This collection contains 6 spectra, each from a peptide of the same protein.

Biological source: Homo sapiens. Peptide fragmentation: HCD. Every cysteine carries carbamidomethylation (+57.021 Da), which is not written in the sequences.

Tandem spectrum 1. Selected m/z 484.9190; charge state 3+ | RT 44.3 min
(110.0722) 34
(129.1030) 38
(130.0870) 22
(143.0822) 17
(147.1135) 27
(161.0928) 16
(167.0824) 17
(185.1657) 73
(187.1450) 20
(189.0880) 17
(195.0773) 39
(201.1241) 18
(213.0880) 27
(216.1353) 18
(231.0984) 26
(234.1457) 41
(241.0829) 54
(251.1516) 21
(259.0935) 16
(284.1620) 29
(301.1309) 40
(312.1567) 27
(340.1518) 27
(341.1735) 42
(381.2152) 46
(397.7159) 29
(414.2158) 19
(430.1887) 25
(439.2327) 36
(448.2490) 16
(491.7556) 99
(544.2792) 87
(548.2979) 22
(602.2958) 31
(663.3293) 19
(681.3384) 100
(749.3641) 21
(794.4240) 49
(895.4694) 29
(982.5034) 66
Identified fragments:
681.34	y(5)
491.76	y(8) 2+
544.28	y(4)
982.50	y(8)
241.08	b(2)-H2O
794.42	y(6)
381.22	y(3)
341.17	y(5) 2+
234.15	y(2)
301.13	int. HY
129.10	y(1)-H2O
439.23	y(7)-H2O 2+
110.07	immonium H
895.47	y(7)
397.72	y(6) 2+
147.11	y(1)
340.15	b(3)-H2O
231.10	a(2)
548.30	y(9) 2+
130.09	y(1)-NH3
251.15	int. LH
414.22	int. LHY
663.33	y(5)-H2O
216.14	y(2)-H2O
201.12	int. IS
189.09	int. ST
259.09	b(2)
161.09	int. ST-CO
Best match: EEVISTLHYFSK - 99%

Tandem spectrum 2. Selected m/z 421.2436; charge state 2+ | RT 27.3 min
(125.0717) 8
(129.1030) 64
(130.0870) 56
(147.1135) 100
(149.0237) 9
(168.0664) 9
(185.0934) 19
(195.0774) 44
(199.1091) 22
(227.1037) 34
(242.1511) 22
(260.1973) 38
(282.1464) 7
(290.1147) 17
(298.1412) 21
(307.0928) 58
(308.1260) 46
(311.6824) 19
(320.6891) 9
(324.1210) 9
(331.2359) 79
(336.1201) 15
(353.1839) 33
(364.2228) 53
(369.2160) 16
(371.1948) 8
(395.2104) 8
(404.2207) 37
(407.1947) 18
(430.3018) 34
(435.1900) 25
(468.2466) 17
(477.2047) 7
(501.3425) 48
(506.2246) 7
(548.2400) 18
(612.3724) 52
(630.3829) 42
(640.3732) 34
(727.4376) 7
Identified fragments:
147.11	y(1)
331.24	y(3)
129.10	y(1)-H2O
130.09	y(1)-NH3
364.22	y(7) 2+
612.37	y(6)-H2O
501.34	y(5)
195.08	b(2)-NH3
630.38	y(6)
260.20	y(2)
430.30	y(4)
227.10	int. PE
242.15	int. AVA
199.11	int. PE-CO
298.14	int. PEA
468.25	int. PEAVA
324.12	b(3)-NH3
371.19	int. EAVA
727.44	y(7)
Best match: NPEAVAIK - 99%

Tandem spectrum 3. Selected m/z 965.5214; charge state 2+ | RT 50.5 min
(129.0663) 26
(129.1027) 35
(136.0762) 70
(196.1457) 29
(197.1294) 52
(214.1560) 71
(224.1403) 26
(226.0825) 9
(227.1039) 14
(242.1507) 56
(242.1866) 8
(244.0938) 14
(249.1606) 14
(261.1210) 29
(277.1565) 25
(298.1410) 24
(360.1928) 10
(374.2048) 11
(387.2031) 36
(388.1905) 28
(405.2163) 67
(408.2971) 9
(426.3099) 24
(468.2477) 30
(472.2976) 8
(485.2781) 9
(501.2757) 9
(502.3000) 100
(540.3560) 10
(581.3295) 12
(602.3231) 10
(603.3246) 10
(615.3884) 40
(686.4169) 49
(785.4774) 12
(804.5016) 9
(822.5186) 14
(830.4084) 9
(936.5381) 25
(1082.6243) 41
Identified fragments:
502.30	y(4)
214.16	a(2)
136.08	immonium Y
405.22	b(3)
242.15	b(2)
686.42	y(6)
1082.62	y(10)
615.39	y(5)
387.20	b(3)-H2O
468.25	int. PEAVA
261.12	y(2)
388.19	b(3)-NH3
224.14	b(2)-H2O
129.07	y(1)-H2O
277.16	int. IY
426.31	int. AIKL
298.14	int. PEA
249.16	int. IY-CO
227.10	int. PE
244.09	y(2)-NH3
785.48	y(7)
581.33	int. PEAVAI
374.20	y(3)
602.32	b(5)-NH3
501.28	b(4)-NH3
830.41	b(7)-H2O
485.28	y(4)-NH3
242.19	int. IK
Best match: QIYLTDNPEAVAIKLNQ - 99%

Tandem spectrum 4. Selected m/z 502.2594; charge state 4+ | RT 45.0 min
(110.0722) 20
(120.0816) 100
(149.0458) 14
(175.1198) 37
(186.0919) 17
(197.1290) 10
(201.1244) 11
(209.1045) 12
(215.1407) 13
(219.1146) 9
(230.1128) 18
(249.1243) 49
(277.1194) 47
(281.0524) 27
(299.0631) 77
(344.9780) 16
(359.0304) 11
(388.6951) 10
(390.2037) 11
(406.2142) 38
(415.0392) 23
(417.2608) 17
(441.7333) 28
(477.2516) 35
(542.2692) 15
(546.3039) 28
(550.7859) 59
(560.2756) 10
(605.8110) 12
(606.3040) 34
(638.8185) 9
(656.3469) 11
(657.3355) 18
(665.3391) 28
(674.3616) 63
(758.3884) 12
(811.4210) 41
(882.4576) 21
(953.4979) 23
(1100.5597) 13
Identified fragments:
120.08	immonium F
674.36	y(5)
550.79	y(9) 2+
249.12	a(2)
277.12	b(2)
811.42	y(6)
406.21	y(6) 2+
175.12	y(1)
477.25	y(8) 2+
606.30	y(10)-NH3 2+
546.30	y(4)
441.73	y(7) 2+
665.34	y(11) 2+
953.50	y(8)
882.46	y(7)
110.07	immonium H
230.11	int. TQ
657.34	y(5)-NH3
417.26	y(3)
542.27	y(9)-NH3 2+
215.14	int. LT
1100.56	y(9)
605.81	y(10)-H2O 2+
209.10	int. AH
758.39	y(13) 2+
201.12	int. VT
390.20	b(3)
656.35	y(5)-H2O
560.28	b(5)-H2O
197.13	int. LT-H2O
219.11	int. FA
Best match: FELTSVTQFAAHQENKR - 99%

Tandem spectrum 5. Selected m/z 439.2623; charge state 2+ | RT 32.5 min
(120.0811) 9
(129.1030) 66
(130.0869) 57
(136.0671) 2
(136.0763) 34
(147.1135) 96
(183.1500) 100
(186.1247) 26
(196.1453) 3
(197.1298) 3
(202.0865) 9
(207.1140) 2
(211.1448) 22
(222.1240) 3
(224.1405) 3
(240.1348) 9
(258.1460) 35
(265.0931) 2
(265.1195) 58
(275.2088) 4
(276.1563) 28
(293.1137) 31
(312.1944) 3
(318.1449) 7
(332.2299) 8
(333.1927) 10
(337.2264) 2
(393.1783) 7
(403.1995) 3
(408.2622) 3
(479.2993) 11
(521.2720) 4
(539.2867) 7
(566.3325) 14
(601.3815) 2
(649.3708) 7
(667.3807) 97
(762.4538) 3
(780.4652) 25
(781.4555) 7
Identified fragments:
183.15	a(2)
667.38	y(6)
147.11	y(1)
129.10	y(1)-H2O
130.09	y(1)-NH3
186.12	int. GK
780.47	y(7)
211.14	b(2)
566.33	y(5)
479.30	y(4)
333.19	int. FGK
120.08	immonium F
332.23	y(3)
649.37	y(6)-H2O
393.18	int. TSFG
275.21	y(2)
312.19	b(3)
762.45	y(7)-H2O
Best match: PITSFGKK - 99%

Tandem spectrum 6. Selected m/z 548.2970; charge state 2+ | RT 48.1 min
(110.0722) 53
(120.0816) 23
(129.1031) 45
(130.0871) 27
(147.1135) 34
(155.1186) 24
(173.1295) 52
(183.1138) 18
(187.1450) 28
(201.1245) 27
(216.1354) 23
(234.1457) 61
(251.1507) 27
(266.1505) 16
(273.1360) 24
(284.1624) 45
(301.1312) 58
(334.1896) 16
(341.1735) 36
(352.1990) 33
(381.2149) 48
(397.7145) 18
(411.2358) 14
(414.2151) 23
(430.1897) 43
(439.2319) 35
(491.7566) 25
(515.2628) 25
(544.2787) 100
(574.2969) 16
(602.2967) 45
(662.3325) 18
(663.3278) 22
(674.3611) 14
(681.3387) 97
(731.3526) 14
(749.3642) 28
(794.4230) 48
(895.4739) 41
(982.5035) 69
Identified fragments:
544.28	y(4)
681.34	y(5)
982.50	y(8)
234.15	y(2)
301.13	int. HY
110.07	immonium H
173.13	a(2)
381.21	y(3)
794.42	y(6)
129.10	y(1)-H2O
284.16	b(3)-H2O
895.47	y(7)
341.17	y(5) 2+
439.23	y(7)-H2O 2+
147.11	y(1)
352.20	int. TLH
251.15	int. LH
130.09	y(1)-NH3
201.12	b(2)
515.26	int. TLHY
491.76	y(8) 2+
273.14	int. HY-CO
120.08	immonium F
414.22	int. LHY
216.14	y(2)-H2O
663.33	y(5)-H2O
183.11	b(2)-H2O
397.71	y(6) 2+
334.19	int. TLH-H2O
Best match: ISTLHYFSK - 99%

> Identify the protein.
DCC-interacting protein 13-beta (APPL2, Q8NEU8).

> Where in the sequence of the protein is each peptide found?
EEVISTLHYFSK (80-91), ISTLHYFSK (83-91), QIYLTDNPEAVAIKLNQ (376-392), NPEAVAIK (382-389), PITSFGKK (400-407), FELTSVTQFAAHQENKR (558-574).

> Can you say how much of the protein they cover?
8% of the sequence (54 out of 664 residues).